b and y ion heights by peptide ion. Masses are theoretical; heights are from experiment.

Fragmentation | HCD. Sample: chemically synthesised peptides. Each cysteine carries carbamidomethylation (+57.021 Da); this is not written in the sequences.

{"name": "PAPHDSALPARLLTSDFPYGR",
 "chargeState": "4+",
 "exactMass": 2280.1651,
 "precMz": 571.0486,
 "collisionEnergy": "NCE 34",
 "peakList": [[169.097, 140, "b2"], [175.119, 167, "y1"], [202.108, 26, "b4^2+"], [232.140, 39, "y2"], [246.632, 257, "y4^2+"], [259.622, 82, "b5^2+"], [303.138, 220, "b6^2+"], [320.166, 34, "y5^2+"], [338.656, 183, "b7^2+"], [395.198, 267, "b8^2+"], [395.204, 267, "y3"], [403.209, 67, "b4"], [492.257, 720, "y4"], [498.268, 24, "y13^3+"], [639.325, 251, "y5"], [670.378, 36, "b13^2+"], [672.681, 59, "y18^3+"], [676.305, 220, "b7"], [698.373, 60, "y12^2+"], [705.032, 87, "y19^3+"], [746.899, 1000, "y13^2+"], [789.389, 69, "b8"], [803.441, 150, "y14^2+"], [821.931, 169, "b16^2+"], [838.960, 61, "y15^2+"], [882.476, 65, "y16^2+"], [939.989, 78, "y17^2+"]]}

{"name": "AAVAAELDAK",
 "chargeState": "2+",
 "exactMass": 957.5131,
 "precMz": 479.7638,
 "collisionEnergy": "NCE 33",
 "peakList": [[143.081, 371, "b2"], [147.113, 57, "y1"], [218.150, 261, "y2"], [242.150, 353, "b3"], [313.187, 57, "b4"], [323.674, 7, "y6^2+"], [333.177, 176, "y3"], [359.193, 7, "y7^2+"], [384.224, 8, "b5"], [408.727, 20, "y8^2+"], [446.261, 173, "y4"], [513.267, 3, "b6"], [575.304, 171, "y5"], [646.341, 633, "y6"], [717.378, 1000, "y7"], [816.446, 268, "y8"], [887.483, 33, "y9"]]}

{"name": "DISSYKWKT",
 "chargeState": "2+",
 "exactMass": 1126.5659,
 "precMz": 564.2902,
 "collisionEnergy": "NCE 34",
 "peakList": [[120.066, 224, "y1"], [229.118, 1000, "b2"], [248.160, 254, "y2"], [316.150, 172, "b3"], [363.203, 41, "y5^2+"], [403.182, 31, "b4"], [406.719, 84, "y6^2+"], [434.240, 272, "y3"], [450.235, 416, "y7^2+"], [504.761, 13, "b8^2+"], [506.777, 59, "y8^2+"], [562.335, 192, "y4"], [725.398, 148, "y5"], [812.430, 172, "y6"], [880.420, 75, "b7"], [899.462, 733, "y7"], [1008.515, 8, "b8"]]}

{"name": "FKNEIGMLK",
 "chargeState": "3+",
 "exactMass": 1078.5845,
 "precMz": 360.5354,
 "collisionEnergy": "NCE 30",
 "peakList": [[147.113, 567, "y1"], [260.132, 70, "b4^2+"], [260.197, 536, "y2"], [276.171, 163, "b2"], [390.214, 115, "b3"], [391.237, 88, "y3"], [448.259, 1000, "y4"], [466.765, 13, "y8^2+"], [519.256, 224, "b4"], [561.343, 53, "y5"], [804.428, 33, "y7"]]}

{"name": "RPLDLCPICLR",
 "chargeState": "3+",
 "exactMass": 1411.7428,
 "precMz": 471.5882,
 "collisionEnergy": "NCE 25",
 "peakList": [[175.119, 11, "y1"], [241.640, 6, "b4^2+"], [254.161, 10, "b2"], [288.203, 12, "y2"], [298.182, 66, "b5^2+"], [329.689, 317, "y5^2+"], [367.245, 16, "b3"], [378.197, 61, "b6^2+"], [409.704, 41, "y6^2+"], [426.723, 7, "b7^2+"], [448.234, 144, "y3"], [482.272, 278, "b4"], [483.266, 54, "b8^2+"], [561.318, 70, "y4"], [595.356, 508, "b5"], [658.370, 1000, "y5"], [755.387, 200, "b6"], [818.401, 25, "y6"], [965.524, 4, "b8"]]}

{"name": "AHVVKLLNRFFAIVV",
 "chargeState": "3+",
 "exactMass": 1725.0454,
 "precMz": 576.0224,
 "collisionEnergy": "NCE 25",
 "peakList": [[118.086, 135, "y1"], [209.103, 67, "b2"], [217.155, 179, "y2"], [308.172, 44, "b3"], [330.239, 8, "y3"], [407.240, 23, "b4"], [516.327, 8, "b9^2+"], [663.396, 29, "b11^2+"], [698.914, 374, "b12^2+"], [755.456, 1000, "b13^2+"], [759.482, 14, "y13^2+"], [804.990, 364, "b14^2+"]]}